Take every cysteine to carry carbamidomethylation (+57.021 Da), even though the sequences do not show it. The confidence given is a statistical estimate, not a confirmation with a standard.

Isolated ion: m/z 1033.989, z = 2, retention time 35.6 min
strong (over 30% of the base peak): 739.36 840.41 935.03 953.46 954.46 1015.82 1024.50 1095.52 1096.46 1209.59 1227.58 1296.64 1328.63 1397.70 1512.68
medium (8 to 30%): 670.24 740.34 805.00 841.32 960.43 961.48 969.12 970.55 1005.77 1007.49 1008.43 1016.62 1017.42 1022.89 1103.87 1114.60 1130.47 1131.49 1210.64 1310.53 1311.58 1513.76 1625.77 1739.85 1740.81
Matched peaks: 670.24 b8, 739.36 y7, 740.34 y7 M+1, 840.41 y8, 953.46 y9, 954.46 y9 M+1, 1005.77 y21^2, 1007.49 y10-17, 1008.43 y10-17 M+1, 1024.50 y10, 1095.52 y11, 1096.46 b13-18, 1114.60 b13, 1209.59 y12, 1210.64 y12 M+1, 1227.58 b14, 1296.64 y13, 1328.63 b15, 1397.70 y14, 1512.68 y15, 1513.76 y15 M+1, 1625.77 y16, 1739.85 y18, 1740.81 y18 M+1
Rank 1: GAAQGGLDTSNAALTGTM[Oxidation]DTAK - 99%
Mods: oxidation on M18; Explained intensity: 69%; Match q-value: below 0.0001; Source protein: Perilipin-4 (Plin4, O88492); Precursor neutral mass: 2065.963 Da; Order taken from the database: A2-Q4, G16-K22

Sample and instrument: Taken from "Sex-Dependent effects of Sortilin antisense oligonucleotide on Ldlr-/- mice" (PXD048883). Species: Mus musculus. The sample: material: aortic arch; genotype: Ldlr knockout; medium: high-fat diet; time: 15 weeks of treatment; treatment: control antisense oligonucleotide (ASO-CT). Proteins were cut into peptides with trypsin. The fragmentation method was CID, and the measurements were made on Orbitrap Fusion Lumos. Expect fragment mass errors of up to 0.5 m/z.